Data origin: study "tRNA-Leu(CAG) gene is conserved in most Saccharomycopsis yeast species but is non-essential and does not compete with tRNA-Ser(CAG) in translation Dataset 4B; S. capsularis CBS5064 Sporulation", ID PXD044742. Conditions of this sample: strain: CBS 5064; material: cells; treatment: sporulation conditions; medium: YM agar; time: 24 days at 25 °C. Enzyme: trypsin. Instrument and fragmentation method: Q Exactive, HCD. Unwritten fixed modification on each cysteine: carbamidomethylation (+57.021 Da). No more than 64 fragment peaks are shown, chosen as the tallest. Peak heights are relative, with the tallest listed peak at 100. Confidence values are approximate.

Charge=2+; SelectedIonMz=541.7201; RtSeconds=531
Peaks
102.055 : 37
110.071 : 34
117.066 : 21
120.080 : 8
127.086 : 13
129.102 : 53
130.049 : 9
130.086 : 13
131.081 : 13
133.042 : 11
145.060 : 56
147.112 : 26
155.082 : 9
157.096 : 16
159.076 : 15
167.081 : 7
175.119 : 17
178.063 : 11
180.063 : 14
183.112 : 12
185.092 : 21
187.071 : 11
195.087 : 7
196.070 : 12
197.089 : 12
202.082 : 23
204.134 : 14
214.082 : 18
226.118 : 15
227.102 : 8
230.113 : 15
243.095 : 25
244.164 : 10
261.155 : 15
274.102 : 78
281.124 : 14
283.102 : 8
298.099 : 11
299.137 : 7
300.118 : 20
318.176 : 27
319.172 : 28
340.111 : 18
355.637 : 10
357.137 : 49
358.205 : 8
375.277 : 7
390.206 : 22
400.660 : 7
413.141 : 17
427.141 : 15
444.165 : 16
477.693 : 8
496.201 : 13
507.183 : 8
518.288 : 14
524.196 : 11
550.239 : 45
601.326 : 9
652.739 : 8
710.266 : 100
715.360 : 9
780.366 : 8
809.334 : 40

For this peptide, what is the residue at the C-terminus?
Arginine (R)

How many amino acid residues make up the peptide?
Peptide length = 10 residues.

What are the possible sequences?
1) SGEVCCAGSR, probability 0.99

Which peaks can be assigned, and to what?
710.266 [y6], 274.102 [b3], 145.060 [b2], 550.239 [y5], 809.334 [y7], 102.055 [E immonium], 319.172 [y3], 390.206 [y4], 117.066 [a2], 175.119 [y1], 133.042 [C(cam) immonium], 355.637 [y6²⁺]

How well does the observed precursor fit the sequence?
Theoretical m/z 541.7213; mass error -2.2 ppm.

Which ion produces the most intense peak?
The ion at m/z 710.266 is y6, corresponding to the last 6 residues (CCAGSR), charge 1+.